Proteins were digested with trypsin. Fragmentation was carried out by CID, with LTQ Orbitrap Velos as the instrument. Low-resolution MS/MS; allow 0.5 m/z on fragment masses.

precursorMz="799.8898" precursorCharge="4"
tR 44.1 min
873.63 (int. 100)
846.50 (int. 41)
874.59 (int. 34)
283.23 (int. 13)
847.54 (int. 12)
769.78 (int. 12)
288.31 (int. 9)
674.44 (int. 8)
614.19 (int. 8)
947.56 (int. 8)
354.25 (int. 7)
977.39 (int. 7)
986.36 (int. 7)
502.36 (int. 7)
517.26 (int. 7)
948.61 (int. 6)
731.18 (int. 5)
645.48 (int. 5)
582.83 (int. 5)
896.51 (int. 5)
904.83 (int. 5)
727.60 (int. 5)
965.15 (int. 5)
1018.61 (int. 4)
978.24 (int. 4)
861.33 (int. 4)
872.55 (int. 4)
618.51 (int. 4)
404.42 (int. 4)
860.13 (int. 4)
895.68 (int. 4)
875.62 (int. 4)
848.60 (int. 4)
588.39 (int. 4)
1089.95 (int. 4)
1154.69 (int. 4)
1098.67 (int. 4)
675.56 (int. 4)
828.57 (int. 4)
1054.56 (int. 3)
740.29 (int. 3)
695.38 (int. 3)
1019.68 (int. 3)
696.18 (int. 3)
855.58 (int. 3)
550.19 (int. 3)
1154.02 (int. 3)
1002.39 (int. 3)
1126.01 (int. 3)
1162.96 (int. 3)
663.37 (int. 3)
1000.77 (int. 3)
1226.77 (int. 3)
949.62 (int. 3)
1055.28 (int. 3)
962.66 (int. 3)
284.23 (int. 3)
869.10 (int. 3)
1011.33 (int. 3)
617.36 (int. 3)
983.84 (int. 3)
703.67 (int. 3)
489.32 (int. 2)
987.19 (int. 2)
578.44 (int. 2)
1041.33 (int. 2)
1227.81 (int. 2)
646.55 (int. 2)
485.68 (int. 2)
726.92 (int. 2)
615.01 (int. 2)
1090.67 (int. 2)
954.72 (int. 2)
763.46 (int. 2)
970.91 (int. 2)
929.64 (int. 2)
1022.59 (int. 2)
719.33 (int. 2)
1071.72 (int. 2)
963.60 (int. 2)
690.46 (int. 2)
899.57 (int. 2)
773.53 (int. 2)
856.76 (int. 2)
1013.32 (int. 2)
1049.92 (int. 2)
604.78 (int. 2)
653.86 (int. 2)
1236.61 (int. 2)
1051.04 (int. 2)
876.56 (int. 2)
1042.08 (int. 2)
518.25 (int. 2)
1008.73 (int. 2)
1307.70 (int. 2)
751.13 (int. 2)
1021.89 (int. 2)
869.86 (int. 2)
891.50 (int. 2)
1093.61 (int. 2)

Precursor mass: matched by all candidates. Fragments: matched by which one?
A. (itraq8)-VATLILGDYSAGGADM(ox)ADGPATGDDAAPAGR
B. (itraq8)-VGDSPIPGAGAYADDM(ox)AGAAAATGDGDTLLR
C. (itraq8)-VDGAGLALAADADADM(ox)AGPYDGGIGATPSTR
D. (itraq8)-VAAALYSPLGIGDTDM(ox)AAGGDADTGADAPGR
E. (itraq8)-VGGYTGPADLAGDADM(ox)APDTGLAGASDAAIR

B, (itraq8)-VGDSPIPGAGAYADDM(ox)AGAAAATGDGDTLLR. The number of matched b and y ions is 5 for A, 20 for B, 6 for C, 2 for D and 5 for E.

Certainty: 99%
Assigned peaks:
y2	288.31
b1	404.42
y4	502.36
y5	617.36
b4	663.37
y6	674.44
y6 M+1	675.56
y8	846.50
y8 M+1	847.54
b6-H2O	855.58
b6-H2O M+1	856.76
y18 2+	869.10
b6	873.63
b6 M+1	874.59
y9	947.56
y9 M+1	948.61
y10	1018.61
y10 M+1	1019.68
b20 2+	1054.56
b9	1098.67
b11	1226.77
b11 M+1	1227.81